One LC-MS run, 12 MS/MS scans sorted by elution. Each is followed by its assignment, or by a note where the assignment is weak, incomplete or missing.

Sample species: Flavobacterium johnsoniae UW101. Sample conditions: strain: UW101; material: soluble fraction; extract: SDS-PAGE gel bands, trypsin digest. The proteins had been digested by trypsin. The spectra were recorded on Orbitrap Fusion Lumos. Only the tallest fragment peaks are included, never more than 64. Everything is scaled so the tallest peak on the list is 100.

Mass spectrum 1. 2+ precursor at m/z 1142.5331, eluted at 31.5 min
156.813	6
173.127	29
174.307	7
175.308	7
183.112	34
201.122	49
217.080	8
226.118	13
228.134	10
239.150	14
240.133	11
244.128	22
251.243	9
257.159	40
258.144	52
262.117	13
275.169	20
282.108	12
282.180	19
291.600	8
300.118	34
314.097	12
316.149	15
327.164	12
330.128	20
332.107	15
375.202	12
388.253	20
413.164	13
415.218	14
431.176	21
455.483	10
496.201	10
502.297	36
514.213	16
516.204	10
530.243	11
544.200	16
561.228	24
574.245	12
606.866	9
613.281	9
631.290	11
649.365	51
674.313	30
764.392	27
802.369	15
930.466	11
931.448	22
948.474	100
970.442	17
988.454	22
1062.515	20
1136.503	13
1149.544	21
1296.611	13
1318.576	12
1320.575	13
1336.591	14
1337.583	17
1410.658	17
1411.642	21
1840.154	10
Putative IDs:
1. VTVDDTNKN(deam)FSNPSDFNLQK, 85%
2. VTVDDTN(deam)KNFSNPSDFNLQK, 15%
These differ only in where the modification sits.
Organism: Flavobacterium johnsoniae
Assignments under the best match:
156.813	6	?
173.127	29	a2
174.307	7	?
175.308	7	?
183.112	34	b2-H2O
201.122	49	b2
217.080	8	int. DT
226.118	13	?
228.134	10	int. NL
239.150	14	?
240.133	11	?
244.128	22	int. KN(deam)
251.243	9	?
257.159	40	y2-H2O
258.144	52	y2-NH3
262.117	13	int. FN
275.169	20	y2
282.108	12	int. PSD-H2O
282.180	19	b3-H2O
291.600	8	?
300.118	34	int. PSD
314.097	12	int. DDT-H2O
316.149	15	int. TVD
327.164	12	?
330.128	20	int. VDD
332.107	15	int. DDT
375.202	12	int. FNL
388.253	20	y3
413.164	13	?
415.218	14	b4
431.176	21	int. TVDD
455.483	10	?
496.201	10	?
502.297	36	y4
514.213	16	?
516.204	10	?
530.243	11	b5
544.200	16	?
561.228	24	int. PSDFN
574.245	12	?
606.866	9	?
613.281	9	b6-H2O
631.290	11	b6
649.365	51	y5
674.313	30	int. PSDFNL
764.392	27	y6
802.369	15	?
930.466	11	y8-H2O
931.448	22	y8-NH3
948.474	100	y8
970.442	17	b9-H2O
988.454	22	b9
1062.515	20	y9
1136.503	13	?
1149.544	21	y10
1296.611	13	y11
1318.576	12	b12-H2O
1320.575	13	?
1336.591	14	b12
1337.583	17	?
1410.658	17	?
1411.642	21	y12
1840.154	10	?

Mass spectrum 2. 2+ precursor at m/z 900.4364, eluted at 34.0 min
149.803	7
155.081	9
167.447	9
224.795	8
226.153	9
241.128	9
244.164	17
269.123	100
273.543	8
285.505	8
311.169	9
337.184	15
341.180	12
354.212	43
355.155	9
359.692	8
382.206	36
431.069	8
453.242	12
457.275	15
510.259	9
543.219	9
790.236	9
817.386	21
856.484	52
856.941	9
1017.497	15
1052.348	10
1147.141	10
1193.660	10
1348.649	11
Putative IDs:
1. (+26)-AGNIAGC(cam)ITVC(cam)AEVNPK, 90%
Organism: Flavobacterium johnsoniae
Assignments:
149.803	7	?
155.081	9	b2
167.447	9	?
224.795	8	?
226.153	9	y2-H2O
241.128	9	a3
244.164	17	y2
269.123	100	b3
273.543	8	?
285.505	8	?
311.169	9	int. VNP
337.184	15	?
341.180	12	y3-NH3
354.212	43	a4
355.155	9	?
359.692	8	?
382.206	36	b4
431.069	8	?
453.242	12	b5
457.275	15	y4
510.259	9	b6
543.219	9	?
790.236	9	?
817.386	21	y7
856.484	52	?
856.941	9	?
1017.497	15	y9
1052.348	10	?
1147.141	10	?
1193.660	10	?
1348.649	11	?

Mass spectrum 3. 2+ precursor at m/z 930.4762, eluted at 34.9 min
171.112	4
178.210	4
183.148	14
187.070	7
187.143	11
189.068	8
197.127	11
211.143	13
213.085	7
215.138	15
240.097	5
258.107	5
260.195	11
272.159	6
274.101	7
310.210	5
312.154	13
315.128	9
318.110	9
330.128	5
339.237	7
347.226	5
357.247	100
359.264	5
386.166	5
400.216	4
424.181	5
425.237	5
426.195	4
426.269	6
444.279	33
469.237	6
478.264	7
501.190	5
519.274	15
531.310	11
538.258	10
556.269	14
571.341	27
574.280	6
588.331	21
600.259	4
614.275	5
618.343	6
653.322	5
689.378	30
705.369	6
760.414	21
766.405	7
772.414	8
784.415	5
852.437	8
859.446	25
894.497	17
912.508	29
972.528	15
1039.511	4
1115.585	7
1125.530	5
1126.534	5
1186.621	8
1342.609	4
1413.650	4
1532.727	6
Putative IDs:
1. ITLGSSDAE(me)ISSNPDVIK, 90%
Organism: Flavobacterium johnsoniae
Assignments:
171.112	4	?
178.210	4	?
183.148	14	?
187.070	7	?
187.143	11	a2
189.068	8	?
197.127	11	b2-H2O
211.143	13	?
213.085	7	?
215.138	15	b2
240.097	5	?
258.107	5	?
260.195	11	y2
272.159	6	int. TLG
274.101	7	int. SDA
310.210	5	b3-H2O
312.154	13	int. PDV
315.128	9	?
318.110	9	?
330.128	5	int. DAE(me)
339.237	7	?
347.226	5	?
357.247	100	?
359.264	5	y3
386.166	5	int. SSNP
400.216	4	?
424.181	5	?
425.237	5	int. PDVI
426.195	4	int. NPDV
426.269	6	?
444.279	33	?
469.237	6	?
478.264	7	?
501.190	5	?
519.274	15	?
531.310	11	?
538.258	10	?
556.269	14	?
571.341	27	y5
574.280	6	?
588.331	21	?
600.259	4	?
614.275	5	?
618.343	6	?
653.322	5	?
689.378	30	?
705.369	6	?
760.414	21	?
766.405	7	?
772.414	8	y7
784.415	5	?
852.437	8	?
859.446	25	y8
894.497	17	?
912.508	29	?
972.528	15	y9
1039.511	4	?
1115.585	7	y10
1125.530	5	?
1126.534	5	?
1186.621	8	y11
1342.609	4	?
1413.650	4	?
1532.727	6	y15

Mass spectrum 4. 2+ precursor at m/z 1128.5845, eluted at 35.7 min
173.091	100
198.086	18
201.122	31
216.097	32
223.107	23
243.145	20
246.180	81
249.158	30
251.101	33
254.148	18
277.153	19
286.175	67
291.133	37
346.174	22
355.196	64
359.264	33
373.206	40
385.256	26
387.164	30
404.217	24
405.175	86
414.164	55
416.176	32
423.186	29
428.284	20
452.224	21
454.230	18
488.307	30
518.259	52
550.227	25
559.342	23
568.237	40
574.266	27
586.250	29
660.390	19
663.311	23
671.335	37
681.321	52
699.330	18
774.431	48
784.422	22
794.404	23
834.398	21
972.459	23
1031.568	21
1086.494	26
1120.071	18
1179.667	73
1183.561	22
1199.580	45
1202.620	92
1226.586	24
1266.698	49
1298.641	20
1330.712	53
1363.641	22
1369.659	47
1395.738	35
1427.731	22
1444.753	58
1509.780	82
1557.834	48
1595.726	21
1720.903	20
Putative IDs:
1. TAISYYLNKGDE(me)INTAEIVK, 85%
Organism: Flavobacterium johnsoniae
Assignments:
173.091	100	b2
198.086	18	int. NT-H2O
201.122	31	int. IS
216.097	32	int. NT
223.107	23	int. SY-CO
243.145	20	int. NK
246.180	81	y2
249.158	30	int. YL-CO
251.101	33	int. SY
254.148	18	?
277.153	19	int. YL
286.175	67	b3
291.133	37	?
346.174	22	?
355.196	64	b4-H2O
359.264	33	y3
373.206	40	b4
385.256	26	?
387.164	30	?
404.217	24	?
405.175	86	?
414.164	55	int. SYY
416.176	32	int. NTAE
423.186	29	?
428.284	20	?
452.224	21	?
454.230	18	?
488.307	30	y4
518.259	52	b5-H2O
550.227	25	?
559.342	23	y5
568.237	40	?
574.266	27	?
586.250	29	?
660.390	19	y6
663.311	23	?
671.335	37	a6
681.321	52	b6-H2O
699.330	18	b6
774.431	48	y7
784.422	22	?
794.404	23	b7-H2O
834.398	21	?
972.459	23	?
1031.568	21	?
1086.494	26	?
1120.071	18	prec-NH3^2
1179.667	73	?
1183.561	22	?
1199.580	45	?
1202.620	92	y11
1226.586	24	?
1266.698	49	?
1298.641	20	?
1330.712	53	y12
1363.641	22	?
1369.659	47	b12
1395.738	35	?
1427.731	22	y13-NH3
1444.753	58	y13
1509.780	82	?
1557.834	48	y14
1595.726	21	?
1720.903	20	y15

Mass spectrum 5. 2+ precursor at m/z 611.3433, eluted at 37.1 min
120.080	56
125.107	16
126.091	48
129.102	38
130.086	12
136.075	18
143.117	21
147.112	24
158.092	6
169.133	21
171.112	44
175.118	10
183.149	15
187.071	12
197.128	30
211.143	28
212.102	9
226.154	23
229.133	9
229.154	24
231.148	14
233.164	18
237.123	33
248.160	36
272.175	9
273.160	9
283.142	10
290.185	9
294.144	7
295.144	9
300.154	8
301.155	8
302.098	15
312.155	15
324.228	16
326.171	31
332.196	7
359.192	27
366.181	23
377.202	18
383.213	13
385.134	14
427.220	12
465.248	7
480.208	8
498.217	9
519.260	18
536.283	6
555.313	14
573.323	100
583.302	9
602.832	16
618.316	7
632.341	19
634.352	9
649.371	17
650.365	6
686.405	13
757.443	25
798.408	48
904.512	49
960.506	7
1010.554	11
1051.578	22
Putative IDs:
1. (ac)-KFFALPVETK, 90%
Organism: Flavobacterium johnsoniae
Assignments:
120.080	56	Imm-F
125.107	16	?
126.091	48	?
129.102	38	y1-H2O
130.086	12	y1-NH3
136.075	18	?
143.117	21	a1
147.112	24	y1
158.092	6	?
169.133	21	int. PV-CO
171.112	44	b1
175.118	10	?
183.149	15	int. LP-CO
187.071	12	?
197.128	30	int. PV
211.143	28	int. LP
212.102	9	?
226.154	23	?
229.133	9	?
229.154	24	?
231.148	14	?
233.164	18	?
237.123	33	?
248.160	36	y2
272.175	9	?
273.160	9	?
283.142	10	?
290.185	9	a2
294.144	7	?
295.144	9	int. FF
300.154	8	?
301.155	8	b2-NH3
302.098	15	?
312.155	15	?
324.228	16	?
326.171	31	int. PVE
332.196	7	int. FAL
359.192	27	y3-H2O
366.181	23	int. FFA
377.202	18	y3
383.213	13	?
385.134	14	?
427.220	12	int. PVET
465.248	7	b3
480.208	8	?
498.217	9	?
519.260	18	b4-NH3
536.283	6	b4
555.313	14	y5-H2O
573.323	100	y5
583.302	9	?
602.832	16	prec-NH3^2
618.316	7	?
632.341	19	b5-NH3
634.352	9	?
649.371	17	b5
650.365	6	?
686.405	13	y6
757.443	25	y7
798.408	48	?
904.512	49	y8
960.506	7	?
1010.554	11	?
1051.578	22	y9

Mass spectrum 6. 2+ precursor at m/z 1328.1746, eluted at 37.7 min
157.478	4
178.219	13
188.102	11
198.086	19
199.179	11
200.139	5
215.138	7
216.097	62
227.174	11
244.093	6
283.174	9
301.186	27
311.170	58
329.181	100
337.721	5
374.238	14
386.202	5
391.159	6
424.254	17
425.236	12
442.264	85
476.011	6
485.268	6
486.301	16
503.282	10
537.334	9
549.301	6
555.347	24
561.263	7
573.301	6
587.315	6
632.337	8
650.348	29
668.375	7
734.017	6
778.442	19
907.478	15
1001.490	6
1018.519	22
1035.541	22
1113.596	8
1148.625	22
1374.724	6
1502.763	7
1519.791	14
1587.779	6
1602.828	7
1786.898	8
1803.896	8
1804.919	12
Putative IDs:
1. NTIIIMTSNM(ox)GSNIIQEKFENLK isolated at M+1, 80%
2. NTIIIM(ox)TSNMGSNIIQEKFENLK isolated at M+1, 15%
These differ only in where the modification sits.
Organism: Flavobacterium johnsoniae
Assignments under the best match:
157.478	4	?
178.219	13	?
188.102	11	a2
198.086	19	b2-H2O
199.179	11	int. II-CO
200.139	5	?
215.138	7	int. TI
216.097	62	b2
227.174	11	int. II
244.093	6	int. EN
283.174	9	?
301.186	27	a3
311.170	58	b3-H2O
329.181	100	b3
337.721	5	?
374.238	14	y3
386.202	5	int. QEK
391.159	6	int. FEN
424.254	17	b4-H2O
425.236	12	b4-NH3
442.264	85	b4
476.011	6	?
485.268	6	y4-H2O
486.301	16	?
503.282	10	y4
537.334	9	b5-H2O
549.301	6	?
555.347	24	b5
561.263	7	?
573.301	6	?
587.315	6	?
632.337	8	y5-H2O
650.348	29	y5
668.375	7	b6-H2O
734.017	6	?
778.442	19	y6
907.478	15	y7
1001.490	6	?
1018.519	22	y8-NH3
1035.541	22	y8
1113.596	8	?
1148.625	22	y9
1374.724	6	?
1502.763	7	?
1519.791	14	y13
1587.779	6	?
1602.828	7	?
1786.898	8	?
1803.896	8	?
1804.919	12	?

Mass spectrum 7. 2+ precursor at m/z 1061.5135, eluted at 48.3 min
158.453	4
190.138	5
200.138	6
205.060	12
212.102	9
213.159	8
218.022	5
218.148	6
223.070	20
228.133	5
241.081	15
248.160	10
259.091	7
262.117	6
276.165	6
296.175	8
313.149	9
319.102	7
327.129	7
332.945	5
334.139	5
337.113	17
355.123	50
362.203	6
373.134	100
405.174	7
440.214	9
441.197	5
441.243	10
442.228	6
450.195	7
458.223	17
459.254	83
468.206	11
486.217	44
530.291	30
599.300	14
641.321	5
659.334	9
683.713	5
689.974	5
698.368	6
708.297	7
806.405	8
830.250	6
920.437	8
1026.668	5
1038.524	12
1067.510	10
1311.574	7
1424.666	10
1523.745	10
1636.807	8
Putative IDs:
1. (ac)-ESNIIVLEDFNFEAPNTK, 90%
Organism: Flavobacterium johnsoniae
Assignments:
158.453	4	?
190.138	5	?
200.138	6	int. NI-CO
205.060	12	?
212.102	9	int. PN
213.159	8	int. IV
218.022	5	?
218.148	6	?
223.070	20	?
228.133	5	int. NI
241.081	15	b2-H2O
248.160	10	y2
259.091	7	b2
262.117	6	int. FN
276.165	6	?
296.175	8	?
313.149	9	int. PNT
319.102	7	?
327.129	7	?
332.945	5	?
334.139	5	?
337.113	17	?
355.123	50	b3-H2O
362.203	6	y3
373.134	100	b3
405.174	7	?
440.214	9	?
441.197	5	?
441.243	10	y4-H2O
442.228	6	y4-NH3
450.195	7	?
458.223	17	a4
459.254	83	y4
468.206	11	b4-H2O
486.217	44	b4
530.291	30	y5
599.300	14	b5
641.321	5	y6-H2O
659.334	9	y6
683.713	5	?
689.974	5	?
698.368	6	b6
708.297	7	?
806.405	8	y7
830.250	6	?
920.437	8	y8
1026.668	5	?
1038.524	12	?
1067.510	10	y9
1311.574	7	y11
1424.666	10	y12
1523.745	10	y13
1636.807	8	y14

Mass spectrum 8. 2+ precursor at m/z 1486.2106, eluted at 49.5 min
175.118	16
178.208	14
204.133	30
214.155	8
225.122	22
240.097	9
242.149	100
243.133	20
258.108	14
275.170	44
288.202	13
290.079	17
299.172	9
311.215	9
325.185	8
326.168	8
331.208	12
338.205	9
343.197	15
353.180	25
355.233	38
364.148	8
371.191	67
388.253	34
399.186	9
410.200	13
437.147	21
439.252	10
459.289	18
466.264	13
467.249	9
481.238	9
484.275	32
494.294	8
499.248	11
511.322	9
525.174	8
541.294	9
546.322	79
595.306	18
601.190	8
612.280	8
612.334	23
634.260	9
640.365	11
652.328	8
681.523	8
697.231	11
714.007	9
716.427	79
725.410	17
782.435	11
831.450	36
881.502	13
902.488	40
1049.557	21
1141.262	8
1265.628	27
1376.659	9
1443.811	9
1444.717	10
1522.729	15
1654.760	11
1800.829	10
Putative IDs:
1. LQLEQLGVC(cam)EFMEQSEFADGISALAGK isolated at M+1, 99%
Organism: Flavobacterium johnsoniae
Assignments:
175.118	16	?
178.208	14	?
204.133	30	y2
214.155	8	a2
225.122	22	b2-NH3
240.097	9	int. EQ-H2O
242.149	100	b2
243.133	20	int. LE
258.108	14	int. EQ
275.170	44	y3
288.202	13	?
290.079	17	int. C(cam)E
299.172	9	int. QLG
311.215	9	?
325.185	8	?
326.168	8	?
331.208	12	?
338.205	9	b3-NH3
343.197	15	int. SALA
353.180	25	int. QLE-H2O
355.233	38	b3
364.148	8	int. SEF
371.191	67	int. QLE
388.253	34	y4
399.186	9	?
410.200	13	?
437.147	21	int. C(cam)EF
439.252	10	?
459.289	18	y5
466.264	13	b4-H2O
467.249	9	b4-NH3
481.238	9	?
484.275	32	b4
494.294	8	?
499.248	11	int. QLEQ
511.322	9	?
525.174	8	?
541.294	9	?
546.322	79	y6
595.306	18	b5-NH3
601.190	8	?
612.280	8	?
612.334	23	b5
634.260	9	?
640.365	11	?
652.328	8	?
681.523	8	?
697.231	11	?
714.007	9	?
716.427	79	y8
725.410	17	b6
782.435	11	b7
831.450	36	y9
881.502	13	b8
902.488	40	y10
1049.557	21	y11
1141.262	8	?
1265.628	27	y13
1376.659	9	y14-NH3
1443.811	9	?
1444.717	10	?
1522.729	15	y15
1654.760	11	?
1800.829	10	y17

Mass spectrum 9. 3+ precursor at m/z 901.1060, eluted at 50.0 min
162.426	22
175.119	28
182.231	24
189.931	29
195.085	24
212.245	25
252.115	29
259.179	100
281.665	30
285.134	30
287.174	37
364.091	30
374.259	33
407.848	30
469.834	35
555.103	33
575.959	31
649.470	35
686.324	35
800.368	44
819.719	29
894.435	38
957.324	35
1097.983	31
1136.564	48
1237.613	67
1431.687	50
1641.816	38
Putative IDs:
1. (+26)-IFFHDNPYPLGHTLEEFVWSAR, 40%
Assignments:
162.426	22	?
175.119	28	y1
182.231	24	?
189.931	29	?
195.085	24	int. GH
212.245	25	?
252.115	29	?
259.179	100	a2
281.665	30	?
285.134	30	int. FH
287.174	37	b2
364.091	30	?
374.259	33	?
407.848	30	?
469.834	35	?
555.103	33	?
575.959	31	?
649.470	35	?
686.324	35	b5
800.368	44	b6
819.719	29	?
894.435	38	y7
957.324	35	?
1097.983	31	?
1136.564	48	y9
1237.613	67	y10
1431.687	50	y12
1641.816	38	y14

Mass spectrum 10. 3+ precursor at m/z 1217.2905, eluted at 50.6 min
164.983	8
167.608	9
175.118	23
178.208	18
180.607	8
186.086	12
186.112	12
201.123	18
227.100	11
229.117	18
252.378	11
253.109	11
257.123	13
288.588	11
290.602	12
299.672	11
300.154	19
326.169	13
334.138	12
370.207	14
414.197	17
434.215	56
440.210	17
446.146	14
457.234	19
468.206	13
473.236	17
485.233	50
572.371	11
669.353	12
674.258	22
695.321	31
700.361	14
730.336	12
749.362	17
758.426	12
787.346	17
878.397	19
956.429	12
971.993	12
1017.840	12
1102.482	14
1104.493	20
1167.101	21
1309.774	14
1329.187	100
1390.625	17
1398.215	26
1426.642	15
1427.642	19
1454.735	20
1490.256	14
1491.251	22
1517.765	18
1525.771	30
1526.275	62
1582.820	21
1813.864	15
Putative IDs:
1. DIANAIAANHPEVYLIVLLIDERPEEVTDMQR isolated at M+2, 90%
Organism: Flavobacterium johnsoniae
Assignments:
164.983	8	?
167.608	9	?
175.118	23	y1
178.208	18	?
180.607	8	?
186.086	12	int. AN
186.112	12	?
201.123	18	a2
227.100	11	int. PE
229.117	18	b2
252.378	11	?
253.109	11	?
257.123	13	int. ANA
288.588	11	?
290.602	12	?
299.672	11	?
300.154	19	b3
326.169	13	int. PEV
334.138	12	?
370.207	14	int. IANA
414.197	17	b4
434.215	56	y3
440.210	17	?
446.146	14	?
457.234	19	a5
468.206	13	b5-NH3
473.236	17	?
485.233	50	b5
572.371	11	?
669.353	12	b7
674.258	22	?
695.321	31	y11^2
700.361	14	?
730.336	12	?
749.362	17	y6
758.426	12	?
787.346	17	?
878.397	19	y7
956.429	12	?
971.993	12	y16^2
1017.840	12	?
1102.482	14	?
1104.493	20	y9
1167.101	21	?
1309.774	14	?
1329.187	100	y22^2
1390.625	17	?
1398.215	26	?
1426.642	15	?
1427.642	19	?
1454.735	20	y24^2
1490.256	14	y25^2
1491.251	22	?
1517.765	18	?
1525.771	30	y26^2
1526.275	62	y26^2 iso1
1582.820	21	?
1813.864	15	?

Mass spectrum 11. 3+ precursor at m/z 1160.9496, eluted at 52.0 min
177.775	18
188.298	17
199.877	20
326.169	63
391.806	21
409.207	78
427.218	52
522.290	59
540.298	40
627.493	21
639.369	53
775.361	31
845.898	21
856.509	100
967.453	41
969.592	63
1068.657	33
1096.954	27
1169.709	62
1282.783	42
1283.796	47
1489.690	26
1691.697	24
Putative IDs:
1. KM(ox)EFDTAKN(deam)GTIGLESAFGALLTVLPVETIVAK, 60%
Assignments:
177.775	18	?
188.298	17	?
199.877	20	?
326.169	63	int. PVE
391.806	21	?
409.207	78	?
427.218	52	int. PVET
522.290	59	?
540.298	40	int. PVETI
627.493	21	?
639.369	53	int. PVETIV
775.361	31	b7-CH4SO
845.898	21	?
856.509	100	y8
967.453	41	b8
969.592	63	y9
1068.657	33	y10
1096.954	27	?
1169.709	62	y11
1282.783	42	y12
1283.796	47	y12 iso1
1489.690	26	?
1691.697	24	?

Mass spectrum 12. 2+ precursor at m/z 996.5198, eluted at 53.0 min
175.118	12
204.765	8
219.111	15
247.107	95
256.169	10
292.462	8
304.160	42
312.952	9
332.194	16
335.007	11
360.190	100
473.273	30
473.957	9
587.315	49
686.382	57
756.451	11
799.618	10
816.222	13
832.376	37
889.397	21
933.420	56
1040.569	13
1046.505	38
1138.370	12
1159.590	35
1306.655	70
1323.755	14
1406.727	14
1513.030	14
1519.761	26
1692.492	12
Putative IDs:
1. (+26)-YGLINVFLITPQTSDER, 90%
Organism: Flavobacterium johnsoniae
Assignments:
175.118	12	y1
204.765	8	?
219.111	15	a2
247.107	95	b2
256.169	10	?
292.462	8	?
304.160	42	y2
312.952	9	?
332.194	16	a3
335.007	11	?
360.190	100	b3
473.273	30	b4
473.957	9	?
587.315	49	b5
686.382	57	b6
756.451	11	?
799.618	10	?
816.222	13	?
832.376	37	y7
889.397	21	?
933.420	56	y8
1040.569	13	?
1046.505	38	y9
1138.370	12	?
1159.590	35	y10
1306.655	70	y11
1323.755	14	?
1406.727	14	?
1513.030	14	?
1519.761	26	y13
1692.492	12	?